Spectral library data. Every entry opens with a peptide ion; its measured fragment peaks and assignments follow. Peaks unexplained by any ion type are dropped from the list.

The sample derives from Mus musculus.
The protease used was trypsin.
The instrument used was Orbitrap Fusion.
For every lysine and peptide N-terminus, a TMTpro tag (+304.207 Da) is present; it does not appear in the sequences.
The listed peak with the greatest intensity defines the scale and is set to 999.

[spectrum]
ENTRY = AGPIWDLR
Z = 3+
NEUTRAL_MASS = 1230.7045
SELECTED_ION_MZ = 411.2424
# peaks
mz = 158.093, ab = 41, annotation = y1-NH3
mz = 159.092, ab = 181, annotation = imm(W)
mz = 175.119, ab = 186, annotation = y1
mz = 271.177, ab = 78, annotation = y2-NH3
mz = 286.646, ab = 50, annotation = y4-NH3 2+
mz = 288.204, ab = 656, annotation = y2
mz = 305.215, ab = 62, annotation = intact tag
mz = 348.257, ab = 62, annotation = a1
mz = 376.252, ab = 266, annotation = b1
mz = 403.231, ab = 63, annotation = y3
mz = 405.279, ab = 23, annotation = a2
mz = 433.274, ab = 999, annotation = b2
mz = 589.309, ab = 90, annotation = y4
Reliability: 99%